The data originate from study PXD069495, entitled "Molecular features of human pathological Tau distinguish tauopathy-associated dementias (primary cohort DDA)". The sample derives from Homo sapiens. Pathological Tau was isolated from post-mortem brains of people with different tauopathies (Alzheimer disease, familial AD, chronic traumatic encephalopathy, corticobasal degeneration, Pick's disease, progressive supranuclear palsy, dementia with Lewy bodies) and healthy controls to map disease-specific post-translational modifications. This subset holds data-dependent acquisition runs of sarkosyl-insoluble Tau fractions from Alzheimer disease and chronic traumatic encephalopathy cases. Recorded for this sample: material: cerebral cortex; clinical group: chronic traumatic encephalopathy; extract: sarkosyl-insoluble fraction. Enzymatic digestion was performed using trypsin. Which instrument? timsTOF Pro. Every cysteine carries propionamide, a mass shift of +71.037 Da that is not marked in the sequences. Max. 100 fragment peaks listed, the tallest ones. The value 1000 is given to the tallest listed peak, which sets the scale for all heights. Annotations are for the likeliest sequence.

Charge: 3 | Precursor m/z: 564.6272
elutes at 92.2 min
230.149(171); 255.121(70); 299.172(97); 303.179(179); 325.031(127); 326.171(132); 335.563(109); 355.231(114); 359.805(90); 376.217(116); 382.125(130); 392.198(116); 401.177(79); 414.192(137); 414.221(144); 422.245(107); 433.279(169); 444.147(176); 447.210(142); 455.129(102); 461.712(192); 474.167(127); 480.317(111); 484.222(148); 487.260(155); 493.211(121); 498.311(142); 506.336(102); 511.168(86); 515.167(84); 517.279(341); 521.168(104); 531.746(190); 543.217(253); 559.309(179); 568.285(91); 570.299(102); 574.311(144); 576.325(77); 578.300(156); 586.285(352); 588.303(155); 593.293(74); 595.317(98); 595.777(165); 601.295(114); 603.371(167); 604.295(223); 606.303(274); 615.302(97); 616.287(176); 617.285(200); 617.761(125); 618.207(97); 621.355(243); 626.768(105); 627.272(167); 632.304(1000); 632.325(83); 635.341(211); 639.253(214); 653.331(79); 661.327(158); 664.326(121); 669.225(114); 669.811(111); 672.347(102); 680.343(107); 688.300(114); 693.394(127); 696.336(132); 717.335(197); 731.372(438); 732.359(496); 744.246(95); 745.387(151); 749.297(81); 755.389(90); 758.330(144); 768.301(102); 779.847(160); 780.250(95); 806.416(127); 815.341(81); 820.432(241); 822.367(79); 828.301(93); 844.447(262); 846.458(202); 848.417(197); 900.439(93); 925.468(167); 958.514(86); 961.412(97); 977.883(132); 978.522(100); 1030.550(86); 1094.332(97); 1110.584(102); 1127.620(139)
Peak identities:
| m/z | ion |
|---|---|
| 632.304 | y5 |
| 731.372 | y6 |
| 517.279 | y4 |
| 844.447 | y7 |
| 820.432 | a7 |
| 717.335 | b6-H2O |
| 848.417 | b7 |
| 303.179 | y2 |
| 588.303 | b5 |
| 414.221 | y7-NH3^2+ |
| 570.299 | b5-H2O |
| 401.177 | y3-NH3 |
Interpretation: ELITMM(+15.99)LLVDVDQR
Conf.: weak, 60%
Runners-up: ELITM(+15.99)MLLVDVDQR [very weak, 30%]
From protein: Serine/threonine-protein kinase DCLK1 (DCLK1, O15075)
Precursor neutral mass: 1690.860 Da